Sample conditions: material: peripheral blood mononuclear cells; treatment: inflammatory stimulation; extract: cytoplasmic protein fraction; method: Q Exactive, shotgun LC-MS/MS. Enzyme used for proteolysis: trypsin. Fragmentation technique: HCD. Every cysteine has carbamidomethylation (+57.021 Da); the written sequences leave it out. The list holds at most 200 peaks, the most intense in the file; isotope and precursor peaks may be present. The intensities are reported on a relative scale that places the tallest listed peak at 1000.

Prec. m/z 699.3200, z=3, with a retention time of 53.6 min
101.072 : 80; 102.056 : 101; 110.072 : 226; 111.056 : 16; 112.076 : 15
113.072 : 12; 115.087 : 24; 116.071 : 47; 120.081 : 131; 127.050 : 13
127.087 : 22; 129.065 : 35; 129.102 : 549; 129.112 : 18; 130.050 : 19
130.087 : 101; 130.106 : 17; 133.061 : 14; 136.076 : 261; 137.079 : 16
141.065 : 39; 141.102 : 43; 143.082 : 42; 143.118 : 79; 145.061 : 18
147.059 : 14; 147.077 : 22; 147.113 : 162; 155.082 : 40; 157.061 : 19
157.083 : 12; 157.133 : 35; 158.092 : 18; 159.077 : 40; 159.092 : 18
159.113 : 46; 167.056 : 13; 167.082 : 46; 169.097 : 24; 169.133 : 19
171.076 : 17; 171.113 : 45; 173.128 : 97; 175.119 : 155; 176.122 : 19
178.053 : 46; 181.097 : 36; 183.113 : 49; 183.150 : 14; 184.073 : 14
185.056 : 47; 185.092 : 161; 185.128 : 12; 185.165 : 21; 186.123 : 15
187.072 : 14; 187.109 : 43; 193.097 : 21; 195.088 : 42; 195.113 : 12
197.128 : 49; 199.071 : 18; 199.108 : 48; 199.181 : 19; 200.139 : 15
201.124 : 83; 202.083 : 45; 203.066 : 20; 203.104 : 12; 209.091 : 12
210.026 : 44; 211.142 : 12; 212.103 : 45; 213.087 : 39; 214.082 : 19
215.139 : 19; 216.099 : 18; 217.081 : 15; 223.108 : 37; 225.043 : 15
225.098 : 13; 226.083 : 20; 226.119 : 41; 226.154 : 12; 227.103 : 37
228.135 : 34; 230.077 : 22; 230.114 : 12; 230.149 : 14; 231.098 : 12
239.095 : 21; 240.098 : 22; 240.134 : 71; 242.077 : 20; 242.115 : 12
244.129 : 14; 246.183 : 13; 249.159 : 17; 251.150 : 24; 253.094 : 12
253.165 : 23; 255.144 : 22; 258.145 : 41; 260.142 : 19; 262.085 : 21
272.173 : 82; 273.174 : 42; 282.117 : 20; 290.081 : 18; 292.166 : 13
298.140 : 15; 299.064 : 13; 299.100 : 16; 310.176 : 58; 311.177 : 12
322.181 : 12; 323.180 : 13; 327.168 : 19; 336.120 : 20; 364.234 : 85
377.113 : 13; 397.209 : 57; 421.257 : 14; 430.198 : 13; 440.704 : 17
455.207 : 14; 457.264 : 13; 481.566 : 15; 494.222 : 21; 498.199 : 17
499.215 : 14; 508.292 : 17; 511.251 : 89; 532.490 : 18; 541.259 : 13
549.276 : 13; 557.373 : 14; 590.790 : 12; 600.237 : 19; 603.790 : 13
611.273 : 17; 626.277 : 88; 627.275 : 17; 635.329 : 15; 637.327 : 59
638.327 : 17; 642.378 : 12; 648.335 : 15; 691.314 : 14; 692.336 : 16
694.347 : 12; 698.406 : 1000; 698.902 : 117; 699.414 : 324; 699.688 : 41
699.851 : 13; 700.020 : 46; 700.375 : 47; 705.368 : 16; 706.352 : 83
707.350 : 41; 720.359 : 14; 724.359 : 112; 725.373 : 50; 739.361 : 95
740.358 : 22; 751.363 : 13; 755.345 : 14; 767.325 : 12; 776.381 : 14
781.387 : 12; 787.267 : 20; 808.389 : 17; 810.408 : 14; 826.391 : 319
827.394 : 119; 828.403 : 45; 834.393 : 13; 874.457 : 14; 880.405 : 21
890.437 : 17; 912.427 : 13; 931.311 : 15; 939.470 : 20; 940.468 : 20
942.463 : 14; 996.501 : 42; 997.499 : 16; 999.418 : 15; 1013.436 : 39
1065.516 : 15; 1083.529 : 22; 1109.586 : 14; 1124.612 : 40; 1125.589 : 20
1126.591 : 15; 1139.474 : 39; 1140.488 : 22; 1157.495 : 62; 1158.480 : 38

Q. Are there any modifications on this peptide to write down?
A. Yes, carbamylation on the N-terminus.

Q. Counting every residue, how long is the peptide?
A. A total of 19 residues.

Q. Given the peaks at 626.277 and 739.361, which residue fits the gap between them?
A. Measured gap 113.084 versus residue mass 113.084: a match to leucine or isoleucine (L/I).

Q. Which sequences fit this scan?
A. (+43.01)-IIHGSESMDSGISLDNSYK
Probability: 0.90
Lower-ranked matches: none close

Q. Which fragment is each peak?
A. imm(E) 102.056, imm(H) 110.072, internal GS-H2O 127.050, a1 129.102, y1-NH3 130.087, imm(Y) 136.076, imm(Y) iso1 137.079, internal GI-CO 143.118, internal GS 145.061, y2-NH3++ 147.077, y1 147.113, internal GI 171.113, internal IS-CO 173.128, internal IS-H2O 183.113, internal NS-H2O 184.073, internal DS-H2O 185.056, internal HG 195.088, internal SE-H2O 199.071, y3++ 199.108, internal IS 201.124, internal NS 202.083, internal DS 203.066, internal SE 217.081, internal DN 230.077, internal SGI-H2O 240.134, internal IH 251.150, internal SGI 258.145, internal HGS 282.117, y2-H2O 292.166, y2 310.176, y2 iso1 311.177, y3 397.209, b8-H2O++ 440.704, y4-NH3 494.222, y4 511.251, y5 626.277, y5 iso1 627.275, y6 739.361, y6 iso1 740.358, y7-H2O 808.389, y7 826.391, y7 iso1 827.394, y7 iso2 828.403, b8-H2O 880.405, y8 939.470, y8 iso1 940.468, y9 996.501, y9 iso1 997.499, b9 1013.436, y10-H2O 1065.516, y10 1083.529, b11-H2O 1139.474, b11 1157.495

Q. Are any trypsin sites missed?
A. It has none.

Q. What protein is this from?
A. Caspase-3 (CASP3, P42574), residues 20 to 38.

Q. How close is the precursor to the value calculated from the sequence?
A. The calculated m/z comes out at 699.3249, for an error of -7.0 ppm.

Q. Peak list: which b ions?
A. b9 and b11.